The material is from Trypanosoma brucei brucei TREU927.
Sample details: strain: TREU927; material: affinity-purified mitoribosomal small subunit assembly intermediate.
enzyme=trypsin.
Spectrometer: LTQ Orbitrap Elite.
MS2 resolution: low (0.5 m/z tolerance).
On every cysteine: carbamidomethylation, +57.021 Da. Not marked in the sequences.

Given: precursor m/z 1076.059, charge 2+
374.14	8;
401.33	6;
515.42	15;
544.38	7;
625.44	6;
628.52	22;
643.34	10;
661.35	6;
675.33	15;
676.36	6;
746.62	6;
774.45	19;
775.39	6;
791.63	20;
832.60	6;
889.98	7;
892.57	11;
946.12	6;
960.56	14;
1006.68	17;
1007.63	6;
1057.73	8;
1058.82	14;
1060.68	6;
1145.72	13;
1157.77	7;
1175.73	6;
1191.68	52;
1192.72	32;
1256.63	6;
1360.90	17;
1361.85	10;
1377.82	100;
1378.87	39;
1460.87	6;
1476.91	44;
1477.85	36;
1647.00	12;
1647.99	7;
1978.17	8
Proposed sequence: MELMGIVWNANTYLNLIR - very strong, 99%
Molecular formula: C97H155N25O26S2; Explained intensity: 85%; Cleavages seen: 12 of 17; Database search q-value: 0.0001; Protein's organism: Trypanosoma brucei; Measured neutral mass: 2150.103 Da; Stretches of unproven order: M1-E2, G5-I6, N9-A10, L16-R18
Ions assigned:
374.14	8 <b3+>;
401.33	6 <y3+>;
515.42	15 <y4+>;
544.38	7 <b5-H2O+>;
625.44	6 <n/a>;
628.52	22 <y5+>;
643.34	10 <n/a>;
661.35	6 <n/a>;
675.33	15 <b6+>;
676.36	6 <b6+ M+1>;
746.62	6 <a7+>;
774.45	19 <b7+>;
775.39	6 <b7+ M+1>;
791.63	20 <y6+>;
832.60	6 <n/a>;
889.98	7 <n/a>;
892.57	11 <y7+>;
946.12	6 <y16++>;
960.56	14 <b8+>;
1006.68	17 <y8+>;
1007.63	6 <y8+ M+1>;
1057.73	8 <n/a>;
1058.82	14 <n/a>;
1060.68	6 <y9-NH3+>;
1145.72	13 <b10+>;
1157.77	7 <n/a>;
1175.73	6 <n/a>;
1191.68	52 <y10+>;
1192.72	32 <y10+ M+1>;
1256.63	6 <n/a>;
1360.90	17 <b12+ or y11-NH3+>;
1361.85	10 <n/a>;
1377.82	100 <y11+>;
1378.87	39 <y11+ M+1>;
1460.87	6 <n/a>;
1476.91	44 <y12+>;
1477.85	36 <y12+ M+1>;
1647.00	12 <y14+>;
1647.99	7 <y14+ M+1>;
1978.17	8 <n/a>